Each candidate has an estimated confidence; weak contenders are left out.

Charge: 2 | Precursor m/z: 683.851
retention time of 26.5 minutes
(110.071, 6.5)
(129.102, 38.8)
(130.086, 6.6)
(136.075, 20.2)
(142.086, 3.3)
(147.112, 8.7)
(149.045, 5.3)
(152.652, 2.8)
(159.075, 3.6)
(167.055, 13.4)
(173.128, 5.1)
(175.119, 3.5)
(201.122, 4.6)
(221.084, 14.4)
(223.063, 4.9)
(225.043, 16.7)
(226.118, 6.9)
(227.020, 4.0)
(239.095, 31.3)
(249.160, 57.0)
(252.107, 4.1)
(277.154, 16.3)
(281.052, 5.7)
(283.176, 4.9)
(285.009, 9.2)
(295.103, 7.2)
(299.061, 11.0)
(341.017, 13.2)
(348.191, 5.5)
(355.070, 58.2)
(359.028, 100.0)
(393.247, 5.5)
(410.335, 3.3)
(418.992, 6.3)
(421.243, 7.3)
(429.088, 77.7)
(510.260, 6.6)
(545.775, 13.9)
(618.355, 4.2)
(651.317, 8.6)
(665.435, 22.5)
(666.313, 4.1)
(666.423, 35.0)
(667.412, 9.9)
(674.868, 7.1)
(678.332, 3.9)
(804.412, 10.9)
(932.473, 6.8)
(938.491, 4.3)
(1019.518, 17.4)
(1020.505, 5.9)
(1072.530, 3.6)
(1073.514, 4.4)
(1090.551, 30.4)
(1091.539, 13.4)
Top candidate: YIASQADDRSLK [99%]
Mods: none; Intensity explained: 31%; Bond coverage: 6 of 11; From protein: Protein HIRA (Hira, Q61666); Residues: 188-199; Protein's organism: Mus musculus; Measured neutral mass: 1365.687 Da; Order not fixed by the main ion series: Y1-I2, A6-D7, D8-L11
Peak annotations: 129.10: y1-H2O; 130.09: y1-NH3; 136.08: imm(Y); 147.11: y1; 249.16: a2; 277.15: b2; 348.19: b3; 510.26: y9²⁺; 545.78: y10²⁺; 618.36: y5; 804.41: y7; 932.47: y8; 1019.52: y9; 1072.53: y10-H2O; 1073.51: y10-NH3; 1090.55: y10

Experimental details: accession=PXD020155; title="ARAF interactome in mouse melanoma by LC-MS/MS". Sample species: Mus musculus. Conditions of this sample: strain: NRAS-mutated mouse melanoma cells; material: cultured melanoma cells; medium: HAM F-12 with 10% fetal bovine serum; extract: anti-ARAF immunoprecipitation, on-bead tryptic digest. The peptides come from proteins digested with trypsin. How were the spectra acquired? On Q Exactive HF-X, using HCD.